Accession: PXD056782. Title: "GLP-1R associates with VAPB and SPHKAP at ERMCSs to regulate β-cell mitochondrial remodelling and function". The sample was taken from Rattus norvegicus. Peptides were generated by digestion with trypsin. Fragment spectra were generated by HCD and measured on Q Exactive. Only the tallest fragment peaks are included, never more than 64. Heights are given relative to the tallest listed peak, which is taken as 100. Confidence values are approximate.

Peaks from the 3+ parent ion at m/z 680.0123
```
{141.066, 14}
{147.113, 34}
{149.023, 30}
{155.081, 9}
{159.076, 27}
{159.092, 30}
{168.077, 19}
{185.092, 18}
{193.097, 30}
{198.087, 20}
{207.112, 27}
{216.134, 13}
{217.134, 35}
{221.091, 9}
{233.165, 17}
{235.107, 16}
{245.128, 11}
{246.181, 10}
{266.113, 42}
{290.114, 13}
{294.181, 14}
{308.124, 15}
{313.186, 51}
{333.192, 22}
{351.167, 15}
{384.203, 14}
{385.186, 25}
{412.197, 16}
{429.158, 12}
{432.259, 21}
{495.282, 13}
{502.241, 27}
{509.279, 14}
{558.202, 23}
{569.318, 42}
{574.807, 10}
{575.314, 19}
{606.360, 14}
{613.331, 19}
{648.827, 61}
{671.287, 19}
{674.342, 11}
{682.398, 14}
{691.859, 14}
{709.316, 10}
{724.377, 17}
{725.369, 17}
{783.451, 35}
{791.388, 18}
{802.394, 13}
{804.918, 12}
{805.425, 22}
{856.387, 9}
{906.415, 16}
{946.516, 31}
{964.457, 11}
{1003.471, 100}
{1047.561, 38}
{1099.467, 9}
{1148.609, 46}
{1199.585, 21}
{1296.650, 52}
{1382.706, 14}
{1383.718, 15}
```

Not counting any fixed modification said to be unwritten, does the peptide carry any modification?
No, nothing to report.

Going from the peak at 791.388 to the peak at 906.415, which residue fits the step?
The difference is 115.027, which corresponds to aspartate (D), residue mass 115.027.

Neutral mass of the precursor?
2037.015 Da. Working: subtract the proton mass 1.00728 from the m/z, then multiply by 3.

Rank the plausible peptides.
QGPFPSKPPVPDTDEIWK
Reliability: 0.99

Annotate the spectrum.
147.11,y1
333.19,y2
575.31,y4
791.39,y6
906.42,y7
1003.47,y8
502.24,y8²⁺
1199.59,y10
1296.65,y11
648.83,y11²⁺
804.92,y14²⁺
168.08,b2-H2O
266.11,b3-NH3
412.20,b4-H2O
724.38,b7-H2O
725.37,b7-NH3
509.28,b10-H2O²⁺
674.34,p-NH3³⁺
294.18,int. PPV
313.19,int. PSK
429.16,int. PDTD
558.20,int. PDTDE
606.36,int. PSKPPV
671.29,int. PDTDEI
159.09,Imm-W
805.43,y14²⁺ M+1

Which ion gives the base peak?
Identity of m/z 1003.471: y8 - the last 8 residues (PDTDEIWK), charge 1+.

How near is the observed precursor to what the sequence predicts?
The error is -2.8 ppm relative to the theoretical m/z of 680.0142.

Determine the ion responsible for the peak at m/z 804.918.
m/z 804.918 is identified as y14²⁺, representing the last 14 residues (PSKPPVPDTDEIWK), charge 2+.